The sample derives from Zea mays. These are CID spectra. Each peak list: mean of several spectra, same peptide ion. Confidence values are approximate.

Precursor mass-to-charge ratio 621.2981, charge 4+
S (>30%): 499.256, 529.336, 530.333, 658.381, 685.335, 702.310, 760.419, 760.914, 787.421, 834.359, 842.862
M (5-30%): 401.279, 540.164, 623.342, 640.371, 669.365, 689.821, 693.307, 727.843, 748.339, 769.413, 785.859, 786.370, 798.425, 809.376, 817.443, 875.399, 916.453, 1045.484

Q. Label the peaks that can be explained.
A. 401.279 (y3) | 499.256 (b4) | 529.336 (y4) | 530.333 (y4 isotope) | 540.164 (internal SC[Carbamidomethyl]YE) | 640.371 (y5-H2O) | 658.381 (y5) | 685.335 (b5) | 693.307 (b11-H2O^2+) | 702.310 (b11^2+) | 727.843 (y11^2+) | 769.413 (y6-H2O) | 787.421 (y6) | 798.425 (b6) | 834.359 (y13-NH3^2+) | 842.862 (y13^2+) | 916.453 (y7)

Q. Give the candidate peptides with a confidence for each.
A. HTFLWLDDKSC[Carbamidomethyl]YEEEQILR 0.99

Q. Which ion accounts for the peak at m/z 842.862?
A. Peak m/z 842.862 -> y13^2+: the last 13 residues (DDKSCYEEEQILR), charge 2+.

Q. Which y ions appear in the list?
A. y3, y4, y5, y6, y7, y11 and y13.